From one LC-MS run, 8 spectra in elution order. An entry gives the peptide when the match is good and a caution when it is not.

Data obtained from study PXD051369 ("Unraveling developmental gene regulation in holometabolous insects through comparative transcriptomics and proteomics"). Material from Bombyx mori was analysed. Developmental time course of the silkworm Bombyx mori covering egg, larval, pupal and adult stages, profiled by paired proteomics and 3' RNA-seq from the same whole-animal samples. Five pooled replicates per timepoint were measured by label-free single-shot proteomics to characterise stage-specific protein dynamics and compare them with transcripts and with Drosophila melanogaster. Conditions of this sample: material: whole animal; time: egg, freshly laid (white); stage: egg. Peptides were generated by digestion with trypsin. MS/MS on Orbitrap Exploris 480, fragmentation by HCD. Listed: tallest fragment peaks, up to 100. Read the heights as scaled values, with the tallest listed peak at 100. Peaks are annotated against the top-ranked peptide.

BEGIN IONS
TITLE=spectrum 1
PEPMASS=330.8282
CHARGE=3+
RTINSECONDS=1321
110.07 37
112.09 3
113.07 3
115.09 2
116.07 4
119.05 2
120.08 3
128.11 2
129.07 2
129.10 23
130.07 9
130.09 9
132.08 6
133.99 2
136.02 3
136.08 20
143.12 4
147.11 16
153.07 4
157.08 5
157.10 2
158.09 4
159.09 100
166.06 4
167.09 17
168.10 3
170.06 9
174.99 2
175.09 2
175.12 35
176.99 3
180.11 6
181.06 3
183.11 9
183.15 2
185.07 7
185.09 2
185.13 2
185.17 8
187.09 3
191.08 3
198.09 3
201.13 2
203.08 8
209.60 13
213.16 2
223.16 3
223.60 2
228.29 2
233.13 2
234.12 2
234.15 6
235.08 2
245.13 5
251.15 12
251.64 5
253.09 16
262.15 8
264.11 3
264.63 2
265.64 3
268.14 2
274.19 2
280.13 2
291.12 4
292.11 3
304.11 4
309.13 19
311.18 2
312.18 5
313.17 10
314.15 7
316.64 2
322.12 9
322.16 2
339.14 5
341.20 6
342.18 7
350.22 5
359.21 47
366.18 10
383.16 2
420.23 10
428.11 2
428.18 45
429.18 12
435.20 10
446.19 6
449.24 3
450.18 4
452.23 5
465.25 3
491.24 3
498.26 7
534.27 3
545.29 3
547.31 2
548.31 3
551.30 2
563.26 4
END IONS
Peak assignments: 110.07 Imm-H; 112.09 Imm-R-NH3; 157.10 internal-PS-CO; 158.09 y1-NH3; 159.09 Imm-W; 167.09 a1; 175.12 y1; 180.11 y3²⁺; 185.09 internal-PS; 223.60 b3²⁺; 245.13 y2-NH3; 262.15 y2; 264.63 y4-NH3²⁺; 291.12 b2-H2O; 292.11 b2-NH3; 309.13 b2; 316.64 b4²⁺; 341.20 y3-H2O; 342.18 y3-NH3; 359.21 y3; 428.18 b3-H2O; 446.19 b3; 545.29 y4
Peptide candidates:
* H[+57.0215]NHWPSR	0.45
* [+57.0215]-HNHWPSR	0.05
Neutral mass: 989.463 Da

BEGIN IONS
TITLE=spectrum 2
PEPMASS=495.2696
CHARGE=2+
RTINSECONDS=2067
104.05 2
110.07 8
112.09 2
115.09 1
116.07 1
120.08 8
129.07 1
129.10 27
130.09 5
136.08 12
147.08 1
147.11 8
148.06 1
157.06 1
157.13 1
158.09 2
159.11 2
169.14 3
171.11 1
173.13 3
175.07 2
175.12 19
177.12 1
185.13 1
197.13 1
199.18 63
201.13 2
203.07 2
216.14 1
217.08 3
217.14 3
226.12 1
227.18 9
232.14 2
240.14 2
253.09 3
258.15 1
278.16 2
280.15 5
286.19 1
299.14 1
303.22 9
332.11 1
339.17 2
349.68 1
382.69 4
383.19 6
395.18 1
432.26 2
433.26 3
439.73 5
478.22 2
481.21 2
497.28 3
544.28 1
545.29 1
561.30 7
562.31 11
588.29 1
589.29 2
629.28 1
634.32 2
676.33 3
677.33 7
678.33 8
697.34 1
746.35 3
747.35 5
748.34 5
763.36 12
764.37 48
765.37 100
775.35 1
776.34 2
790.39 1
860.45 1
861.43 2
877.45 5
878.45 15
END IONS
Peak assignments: 112.09 Imm-R-NH3; 158.09 y1-NH3; 175.12 y1; 199.18 a2; 227.18 b2; 286.19 y2-NH3; 303.22 y2; 332.11 internal-SDE; 432.26 y3; 561.30 y4; 676.33 y5; 763.36 y6
Peptide candidates:
* LISDEEKR	0.99
Formula: C41H72N12O16; Precursor error: +5.8 ppm; Matched intensity: 26%; Backbone bonds with an ion: 6 of 7; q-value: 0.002; Neutral mass: 988.525 Da; Residues whose order the peaks leave open: none

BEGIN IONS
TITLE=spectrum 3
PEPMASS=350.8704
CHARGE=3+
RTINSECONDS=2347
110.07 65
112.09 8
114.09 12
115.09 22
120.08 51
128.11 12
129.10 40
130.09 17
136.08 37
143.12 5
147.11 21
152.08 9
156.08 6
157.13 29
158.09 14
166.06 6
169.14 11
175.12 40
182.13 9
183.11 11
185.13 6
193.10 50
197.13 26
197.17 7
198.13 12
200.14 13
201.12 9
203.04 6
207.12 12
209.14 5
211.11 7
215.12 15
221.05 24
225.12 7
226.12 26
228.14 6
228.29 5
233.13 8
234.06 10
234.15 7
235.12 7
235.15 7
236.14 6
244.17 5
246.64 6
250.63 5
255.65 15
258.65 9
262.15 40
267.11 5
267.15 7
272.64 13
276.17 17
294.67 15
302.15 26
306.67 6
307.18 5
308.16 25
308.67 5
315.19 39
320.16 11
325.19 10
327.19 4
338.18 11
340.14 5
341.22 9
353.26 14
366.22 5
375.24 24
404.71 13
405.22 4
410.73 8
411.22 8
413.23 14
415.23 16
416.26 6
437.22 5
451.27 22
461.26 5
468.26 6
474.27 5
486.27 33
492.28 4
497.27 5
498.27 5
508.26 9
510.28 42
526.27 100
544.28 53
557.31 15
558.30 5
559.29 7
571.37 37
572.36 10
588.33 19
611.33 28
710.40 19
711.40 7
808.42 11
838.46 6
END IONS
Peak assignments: 110.07 Imm-H; 112.09 Imm-R-NH3; 136.08 Imm-Y; 158.09 y1-NH3; 175.12 y1; 294.67 y4²⁺; 338.18 y2; 404.71 y6²⁺; 451.27 y3; 461.26 y7²⁺; 588.33 y4; 808.42 y6
Peptide candidates:
* KIGYHLYR at M+1	0.95
Formula: C50H76N14O11; Matched intensity: 17%; Backbone bonds with an ion: 6 of 7; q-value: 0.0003; Neutral mass: 1049.589 Da (M+1 peak); Residues whose order the peaks leave open: G3-Y4

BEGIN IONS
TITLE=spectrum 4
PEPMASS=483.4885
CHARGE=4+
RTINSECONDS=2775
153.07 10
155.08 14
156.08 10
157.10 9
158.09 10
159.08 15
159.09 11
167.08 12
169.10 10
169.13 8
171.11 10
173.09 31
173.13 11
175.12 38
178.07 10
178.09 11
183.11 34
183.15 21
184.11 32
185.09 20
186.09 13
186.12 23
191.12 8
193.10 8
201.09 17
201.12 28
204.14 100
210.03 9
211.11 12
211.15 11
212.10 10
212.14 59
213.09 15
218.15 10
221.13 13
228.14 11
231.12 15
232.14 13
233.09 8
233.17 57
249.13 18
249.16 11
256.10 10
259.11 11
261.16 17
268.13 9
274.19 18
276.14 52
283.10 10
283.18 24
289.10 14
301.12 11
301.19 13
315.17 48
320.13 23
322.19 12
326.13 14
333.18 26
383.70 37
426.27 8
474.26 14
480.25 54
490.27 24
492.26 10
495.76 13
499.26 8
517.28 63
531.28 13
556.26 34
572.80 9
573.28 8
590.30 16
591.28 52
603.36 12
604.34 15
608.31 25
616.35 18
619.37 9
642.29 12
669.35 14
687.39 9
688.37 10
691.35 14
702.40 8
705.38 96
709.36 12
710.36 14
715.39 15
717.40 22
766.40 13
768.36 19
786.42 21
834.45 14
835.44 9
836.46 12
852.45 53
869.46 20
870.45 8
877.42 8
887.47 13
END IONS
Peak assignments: 186.12 y2-H2O; 204.14 y2; 212.14 b2-CH4SO; 276.14 b2; 283.18 internal-KPG; 315.17 y3-H2O; 333.18 y3; 480.25 y4; 495.76 b9²⁺; 531.28 b10²⁺; 572.80 b11-H2O²⁺; 590.30 y5-H2O; 591.28 y5-NH3; 608.31 y5
Peptide candidates:
* M[+15.9949]KPGKPSTFATC[+57.0215]QFEGK at M+1	0.75
* MKP[+15.9949]GKPSTFATC[+57.0215]QFEGK at M+1	0.15
Neutral mass: 1929.925 Da (M+1 peak)

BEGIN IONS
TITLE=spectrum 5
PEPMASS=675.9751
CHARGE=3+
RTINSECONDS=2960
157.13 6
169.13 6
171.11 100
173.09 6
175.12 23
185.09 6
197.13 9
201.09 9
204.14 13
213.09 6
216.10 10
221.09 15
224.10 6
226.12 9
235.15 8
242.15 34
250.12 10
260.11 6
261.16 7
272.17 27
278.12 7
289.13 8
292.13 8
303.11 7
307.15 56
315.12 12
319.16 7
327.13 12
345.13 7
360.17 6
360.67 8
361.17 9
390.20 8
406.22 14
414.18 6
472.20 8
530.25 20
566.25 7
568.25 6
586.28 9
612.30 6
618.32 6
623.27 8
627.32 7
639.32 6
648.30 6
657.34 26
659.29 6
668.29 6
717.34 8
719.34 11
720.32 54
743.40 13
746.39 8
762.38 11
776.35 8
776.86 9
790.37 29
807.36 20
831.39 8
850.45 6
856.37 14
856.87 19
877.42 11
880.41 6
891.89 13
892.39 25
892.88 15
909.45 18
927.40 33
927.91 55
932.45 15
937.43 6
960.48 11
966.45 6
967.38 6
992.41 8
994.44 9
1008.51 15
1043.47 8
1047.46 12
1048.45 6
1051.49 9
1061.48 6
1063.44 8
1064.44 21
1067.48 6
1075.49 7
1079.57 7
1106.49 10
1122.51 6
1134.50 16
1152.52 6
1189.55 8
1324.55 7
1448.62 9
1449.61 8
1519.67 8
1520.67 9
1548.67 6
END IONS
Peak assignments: 171.11 b2; 242.15 b3; 289.13 y2-H2O; 303.11 internal-AAC[+57.0215]; 307.15 y2; 315.12 internal-PGC[+57.0215]; 360.67 y6²⁺; 361.17 y6²⁺ 13C; 390.20 b8-H2O²⁺; 406.22 y3; 414.18 internal-PGC[+57.0215]V; 566.25 y4; 623.27 y5; 720.32 y6; 776.35 y13²⁺; 776.86 y13²⁺ 13C; 807.36 y7; 856.37 y14²⁺; 856.87 y14²⁺ 13C; 891.89 y15²⁺; 892.39 y15²⁺ 13C; 927.40 y16²⁺; 927.91 y16²⁺ 13C; 960.48 b9; 967.38 y8; 1064.44 y9; 1324.55 y11
Peptide candidates:
* AVAAC[+57.0215]ARPYPC[+57.0215]SPGC[+57.0215]VC[+57.0215]K at M+2	0.99
Formula: C83H134N26O25S4; Matched intensity: 45%; Backbone bonds with an ion: 13 of 17; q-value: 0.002; Neutral mass: 2024.903 Da (M+2 peak); Residues whose order the peaks leave open: A1-V2, A6-R7, P8-Y9, C17-K18

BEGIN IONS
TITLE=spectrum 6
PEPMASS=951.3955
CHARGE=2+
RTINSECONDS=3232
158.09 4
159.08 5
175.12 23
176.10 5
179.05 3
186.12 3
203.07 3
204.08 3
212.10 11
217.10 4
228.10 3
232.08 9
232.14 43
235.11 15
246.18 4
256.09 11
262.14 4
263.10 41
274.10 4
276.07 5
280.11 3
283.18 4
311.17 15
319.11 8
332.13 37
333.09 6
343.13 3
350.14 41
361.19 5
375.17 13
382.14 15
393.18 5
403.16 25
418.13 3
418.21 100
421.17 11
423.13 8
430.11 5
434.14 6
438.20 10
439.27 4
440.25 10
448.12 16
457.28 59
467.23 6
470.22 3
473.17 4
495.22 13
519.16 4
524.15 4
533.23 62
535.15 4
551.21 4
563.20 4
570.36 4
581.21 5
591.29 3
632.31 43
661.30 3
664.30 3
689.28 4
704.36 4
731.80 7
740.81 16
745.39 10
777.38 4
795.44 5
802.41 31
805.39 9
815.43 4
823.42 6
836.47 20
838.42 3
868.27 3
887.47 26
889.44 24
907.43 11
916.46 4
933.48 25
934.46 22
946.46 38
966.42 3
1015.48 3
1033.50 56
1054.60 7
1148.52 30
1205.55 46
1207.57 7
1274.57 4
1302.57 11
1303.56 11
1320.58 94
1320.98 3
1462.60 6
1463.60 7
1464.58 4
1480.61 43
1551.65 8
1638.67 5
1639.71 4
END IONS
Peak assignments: 158.09 y1-NH3; 159.08 internal-SA; 175.12 y1; 203.07 internal-DS; 204.08 internal-AC[+57.0215]-CO; 232.08 internal-AC[+57.0215]; 232.14 y2; 235.11 a2; 256.09 internal-DSA-H2O; 263.10 b2; 274.10 internal-DSA; 276.07 internal-C[+57.0215]N[+0.9840]; 319.11 internal-SAC[+57.0215]; 332.13 b3-H2O; 333.09 internal-C[+57.0215]N[+0.9840]G; 350.14 b3; 361.19 y3; 393.18 a4; 403.16 b4-H2O; 418.21 y4; 421.17 b4; 434.14 internal-DSAC[+57.0215]; 448.12 internal-C[+57.0215]N[+0.9840]GD; 533.23 y5; 563.20 b5-H2O; 581.21 b5; 632.31 y6; 731.80 y15-H2O²⁺; 740.81 y15²⁺; 745.39 y7; 802.41 y8; 889.44 y9; 946.46 y10; 1015.48 y11-H2O; 1033.50 y11; 1148.52 y12; 1205.55 y13; 1302.57 y14-H2O; 1303.56 y14-NH3; 1320.58 y14; 1462.60 y15-H2O; 1463.60 y15-H2O 13C; 1480.61 y15; 1551.65 y16; 1638.67 y17
Peptide candidates:
* FDSAC[+57.0215]N[+0.9840]GDSGSGLVDGEGR at M+1	0.90
Formula: C74H113N23O34S; Matched intensity: 70%; Backbone bonds with an ion: 17 of 18; Neutral mass: 1900.776 Da (M+1 peak); Residues whose order the peaks leave open: F1-D2

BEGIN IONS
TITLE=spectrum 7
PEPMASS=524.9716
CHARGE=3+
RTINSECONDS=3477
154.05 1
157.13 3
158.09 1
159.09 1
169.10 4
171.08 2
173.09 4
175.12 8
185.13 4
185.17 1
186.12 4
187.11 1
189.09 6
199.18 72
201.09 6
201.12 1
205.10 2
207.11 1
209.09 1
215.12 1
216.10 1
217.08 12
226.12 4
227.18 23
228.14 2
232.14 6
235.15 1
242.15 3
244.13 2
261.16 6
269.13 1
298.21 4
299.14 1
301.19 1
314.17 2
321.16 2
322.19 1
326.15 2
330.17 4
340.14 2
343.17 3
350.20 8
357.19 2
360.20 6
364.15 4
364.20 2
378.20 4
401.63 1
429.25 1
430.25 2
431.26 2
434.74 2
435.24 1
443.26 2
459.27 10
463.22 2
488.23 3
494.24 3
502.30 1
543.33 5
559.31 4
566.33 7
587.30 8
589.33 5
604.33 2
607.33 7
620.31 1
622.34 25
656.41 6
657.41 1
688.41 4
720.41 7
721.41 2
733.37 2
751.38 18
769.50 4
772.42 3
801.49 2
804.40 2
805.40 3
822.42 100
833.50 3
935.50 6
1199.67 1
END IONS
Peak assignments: 244.13 y2-NH3; 261.16 y2; 357.19 b3; 378.20 b6-NH3²⁺; 431.26 y4; 434.74 b7-NH3²⁺; 443.26 b7²⁺; 488.23 b4; 502.30 y5; 559.31 a5; 587.30 b5; 589.33 y6; 688.41 y7; 772.42 b6; 801.49 y8; 1199.67 b11
Peptide candidates:
* RAEMVK[+57.0215]LVSAGINK	0.40
Neutral mass: 1571.893 Da

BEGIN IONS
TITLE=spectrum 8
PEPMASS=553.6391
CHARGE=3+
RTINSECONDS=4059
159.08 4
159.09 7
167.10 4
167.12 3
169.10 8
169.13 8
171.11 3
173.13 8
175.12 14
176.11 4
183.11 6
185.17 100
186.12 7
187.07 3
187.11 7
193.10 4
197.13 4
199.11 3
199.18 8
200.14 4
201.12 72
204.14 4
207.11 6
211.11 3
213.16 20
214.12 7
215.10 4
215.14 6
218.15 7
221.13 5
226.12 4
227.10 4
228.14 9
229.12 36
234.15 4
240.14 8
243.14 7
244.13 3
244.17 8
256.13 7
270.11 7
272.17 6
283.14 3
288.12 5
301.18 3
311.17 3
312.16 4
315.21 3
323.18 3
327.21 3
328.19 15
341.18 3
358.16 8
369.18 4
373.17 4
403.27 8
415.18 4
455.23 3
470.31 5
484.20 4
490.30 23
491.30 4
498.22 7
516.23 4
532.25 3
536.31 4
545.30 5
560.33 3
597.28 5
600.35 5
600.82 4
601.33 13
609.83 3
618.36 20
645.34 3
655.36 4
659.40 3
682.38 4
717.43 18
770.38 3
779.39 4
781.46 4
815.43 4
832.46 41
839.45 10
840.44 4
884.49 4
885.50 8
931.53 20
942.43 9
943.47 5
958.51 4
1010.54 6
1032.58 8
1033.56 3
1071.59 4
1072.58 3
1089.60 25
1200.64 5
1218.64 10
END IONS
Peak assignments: 159.08 internal-GT; 185.17 a2; 187.07 internal-EG; 200.14 y2-H2O; 201.12 y2-NH3; 213.16 b2; 215.14 internal-LE-CO; 218.15 y2; 228.14 internal-VQ; 229.12 internal-ID; 243.14 internal-LE; 270.11 internal-EGT-H2O; 288.12 internal-EGT; 328.19 b3; 358.16 internal-DLE; 403.27 y3; 415.18 internal-DLEG; 490.30 y4; 545.30 y10²⁺; 600.35 y5-H2O; 600.82 y11-H2O²⁺; 601.33 y5-NH3; 609.83 y11²⁺; 618.36 y5; 717.43 y6; 815.43 y7-NH3; 832.46 y7; 931.53 y8; 1032.58 y9; 1071.59 y10-H2O; 1072.58 y10-NH3; 1089.60 y10; 1200.64 y11-H2O; 1218.64 y11
Peptide candidates:
* VIDLEGTVDVQSK[+57.0215]AK	0.75
Neutral mass: 1657.895 Da